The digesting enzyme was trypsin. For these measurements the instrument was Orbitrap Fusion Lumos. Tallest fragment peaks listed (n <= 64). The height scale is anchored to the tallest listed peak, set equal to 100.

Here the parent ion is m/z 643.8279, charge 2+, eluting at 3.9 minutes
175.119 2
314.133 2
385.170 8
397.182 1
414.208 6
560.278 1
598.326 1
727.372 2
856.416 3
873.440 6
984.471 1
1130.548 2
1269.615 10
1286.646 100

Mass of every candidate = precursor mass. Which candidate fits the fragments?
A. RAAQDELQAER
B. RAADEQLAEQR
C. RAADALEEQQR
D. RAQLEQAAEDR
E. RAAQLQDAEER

Option C. Per candidate, the matched b and y ions number 2 for A, 5 for B, 9 for C, 3 for D and 2 for E.

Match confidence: almost certain
What each peak is: 175.12 y1 +R | 560.28 y4 +EQQ | 873.44 y7 +ALE | 1130.55 y10 +AAD | 414.21 b4 | 598.33 b6 +AL | 727.37 b7 +E | 856.42 b8 +E | 984.47 b9 +Q | 397.18 b4-NH3 | 1286.65 parent